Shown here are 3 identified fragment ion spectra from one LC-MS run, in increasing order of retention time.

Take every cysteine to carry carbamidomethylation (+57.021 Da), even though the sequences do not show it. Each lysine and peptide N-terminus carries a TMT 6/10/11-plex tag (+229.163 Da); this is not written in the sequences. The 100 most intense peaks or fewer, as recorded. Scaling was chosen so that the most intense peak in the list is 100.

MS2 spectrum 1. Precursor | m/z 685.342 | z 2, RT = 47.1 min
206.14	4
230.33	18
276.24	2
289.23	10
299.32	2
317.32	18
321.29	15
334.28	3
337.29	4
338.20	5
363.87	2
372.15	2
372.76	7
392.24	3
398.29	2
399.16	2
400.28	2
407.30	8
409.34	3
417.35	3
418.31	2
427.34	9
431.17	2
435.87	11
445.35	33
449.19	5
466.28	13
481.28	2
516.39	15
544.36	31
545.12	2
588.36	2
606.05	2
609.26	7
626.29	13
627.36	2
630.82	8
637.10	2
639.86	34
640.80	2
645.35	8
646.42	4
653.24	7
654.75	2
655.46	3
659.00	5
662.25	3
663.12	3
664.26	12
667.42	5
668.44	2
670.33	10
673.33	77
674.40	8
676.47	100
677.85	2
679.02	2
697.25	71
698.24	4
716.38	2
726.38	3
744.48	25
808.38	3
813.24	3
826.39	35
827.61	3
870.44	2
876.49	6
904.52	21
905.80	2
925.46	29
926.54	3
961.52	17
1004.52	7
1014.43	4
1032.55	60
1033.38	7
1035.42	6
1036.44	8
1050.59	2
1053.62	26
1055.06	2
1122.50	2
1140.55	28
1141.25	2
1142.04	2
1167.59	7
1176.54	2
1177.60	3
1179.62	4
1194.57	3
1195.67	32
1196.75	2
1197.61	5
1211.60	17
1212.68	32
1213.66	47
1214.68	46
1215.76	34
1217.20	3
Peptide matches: {"SQVEACGAYR": "99%"}
Annotated peaks: 338.20 = y2, 409.34 = y3, 466.28 = y4, 626.29 = y5, 697.25 = y6, 826.39 = y7, 925.46 = y8, 1053.62 = y9, 317.32 = b1, 445.35 = b2, 544.36 = b3, 673.33 = b4, 744.48 = b5, 904.52 = b6, 961.52 = b7, 1032.55 = b8, 1195.67 = b9, 321.29 = y2-17, 392.24 = y3-17, 449.19 = y4-17, 609.26 = y5-17, 808.38 = y7-18, 1035.42 = y9-18, 1036.44 = y9-17, 427.34 = b2-18, 655.46 = b4-18, 726.38 = b5-18, 1177.60 = b9-18, 289.23 = a1, 417.35 = a2, 516.39 = a3, 645.35 = a4, 876.49 = a6, 1004.52 = a8, 1167.59 = a9, 676.47 = precursor-18^2, 627.36 = y5 M+1, 674.40 = b4 M+1, 698.24 = y6 M+1, 926.54 = y8 M+1, 1033.38 = b8 M+1, 1196.75 = b9 M+1

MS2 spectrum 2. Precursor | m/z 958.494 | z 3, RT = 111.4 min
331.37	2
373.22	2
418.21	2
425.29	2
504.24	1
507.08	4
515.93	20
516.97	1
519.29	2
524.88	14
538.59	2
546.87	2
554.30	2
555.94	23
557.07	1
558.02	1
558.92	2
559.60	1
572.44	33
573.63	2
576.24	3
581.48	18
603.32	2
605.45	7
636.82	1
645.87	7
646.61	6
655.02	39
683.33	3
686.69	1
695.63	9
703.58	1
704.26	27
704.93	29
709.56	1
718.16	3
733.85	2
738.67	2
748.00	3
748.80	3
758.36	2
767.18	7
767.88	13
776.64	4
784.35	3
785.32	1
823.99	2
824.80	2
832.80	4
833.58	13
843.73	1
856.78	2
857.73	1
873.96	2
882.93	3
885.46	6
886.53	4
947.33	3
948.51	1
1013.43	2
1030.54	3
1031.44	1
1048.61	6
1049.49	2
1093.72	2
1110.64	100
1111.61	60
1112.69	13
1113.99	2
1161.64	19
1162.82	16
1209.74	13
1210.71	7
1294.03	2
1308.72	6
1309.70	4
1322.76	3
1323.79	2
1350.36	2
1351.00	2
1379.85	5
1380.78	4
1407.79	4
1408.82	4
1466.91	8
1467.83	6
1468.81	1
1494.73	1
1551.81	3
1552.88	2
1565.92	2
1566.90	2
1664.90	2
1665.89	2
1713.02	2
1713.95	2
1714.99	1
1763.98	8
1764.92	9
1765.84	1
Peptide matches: {"TSTGPCNTIFVSGLVPQTTEEHLR": "99%"}
Source protein: RRM domain-containing protein (PAPYR_895, A0ABQ8UY22)
Annotated peaks: 683.33 = y5, 784.35 = y6, 885.46 = y7, 1110.64 = y9, 555.94 = y9^2, 1209.74 = y10, 605.45 = y10^2, 1322.76 = y11, 1379.85 = y12, 1466.91 = y13, 1565.92 = y14, 1713.02 = y15, 1048.61 = b8, 524.88 = b8^2, 1161.64 = b9, 581.48 = b9^2, 1308.72 = b10, 655.02 = b10^2, 1407.79 = b11, 748.00 = b12^2, 1551.81 = b13, 776.64 = b13^2, 1664.90 = b14, 1763.98 = b15, 1350.36 = b23^2, 1030.54 = b8-18, 823.99 = b14-18^2, 767.88 = b13-18^2 or b13-17^2, 785.32 = y6 M+1, 886.53 = y7 M+1, 1031.44 = b8-18 M+1, 1049.49 = b8 M+1, 1111.61 = y9 M+1, 1162.82 = b9 M+1, 1210.71 = y10 M+1, 1309.70 = b10 M+1, 1323.79 = y11 M+1, 1380.78 = y12 M+1, 1408.82 = b11 M+1, 1467.83 = y13 M+1, 1552.88 = b13 M+1, 1566.90 = y14 M+1, 1665.89 = b14 M+1, 1713.95 = y15 M+1, 1764.92 = b15 M+1

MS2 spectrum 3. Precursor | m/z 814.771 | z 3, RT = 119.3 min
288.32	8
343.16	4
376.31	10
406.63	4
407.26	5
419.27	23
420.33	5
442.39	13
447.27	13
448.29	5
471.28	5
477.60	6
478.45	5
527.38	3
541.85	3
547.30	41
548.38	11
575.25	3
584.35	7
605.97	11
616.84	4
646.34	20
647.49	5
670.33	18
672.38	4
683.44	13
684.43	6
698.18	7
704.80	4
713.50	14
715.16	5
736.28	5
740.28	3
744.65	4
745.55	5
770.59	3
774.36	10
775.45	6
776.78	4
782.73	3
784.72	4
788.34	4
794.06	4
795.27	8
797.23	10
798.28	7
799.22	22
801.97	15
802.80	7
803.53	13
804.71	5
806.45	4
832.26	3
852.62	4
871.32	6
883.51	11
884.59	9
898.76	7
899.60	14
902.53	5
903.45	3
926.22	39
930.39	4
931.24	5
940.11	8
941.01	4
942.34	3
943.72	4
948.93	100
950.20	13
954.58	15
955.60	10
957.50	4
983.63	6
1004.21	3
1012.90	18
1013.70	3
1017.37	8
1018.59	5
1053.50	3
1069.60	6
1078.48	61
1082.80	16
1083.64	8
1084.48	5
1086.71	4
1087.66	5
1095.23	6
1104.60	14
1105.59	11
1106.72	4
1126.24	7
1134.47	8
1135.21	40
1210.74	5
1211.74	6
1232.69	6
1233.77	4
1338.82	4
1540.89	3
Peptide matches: {"LQIVEAAQQQSDQQVQMLR": "99%"}
Source protein: Uncharacterized protein (PAPYR_11871, A0ABQ8U8E3)
Annotated peaks: 288.32 = y2, 419.27 = y3, 547.30 = y4, 646.34 = y5, 774.36 = y6, 902.53 = y7, 1104.60 = y9, 1232.69 = y10, 616.84 = y10^2, 343.16 = b1, 471.28 = b2, 584.35 = b3, 683.44 = b4, 883.51 = b6, 442.39 = b6^2, 954.58 = b7, 1210.74 = b9, 605.97 = b9^2, 1338.82 = b10, 670.33 = b10^2, 713.50 = b11^2, 1540.89 = b12, 948.93 = b15^2, 1012.90 = b16^2, 1078.48 = b17^2, 1134.47 = b18^2, 420.33 = y3 M+1, 548.38 = y4 M+1, 647.49 = y5 M+1, 684.43 = b4 M+1, 775.45 = y6 M+1, 903.45 = y7 M+1, 955.60 = b7 M+1, 1105.59 = y9 M+1, 1233.77 = y10 M+1

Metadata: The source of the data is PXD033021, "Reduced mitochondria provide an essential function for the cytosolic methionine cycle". Organism(s): Paratrimastix pyriformis. Sample details: material: cells; tmt channels: differential centrifugation subcellular fractions (LOPIT). Enzyme: trypsin. Acquisition: CID on Orbitrap Fusion. Expect fragment mass errors of up to 0.5 m/z.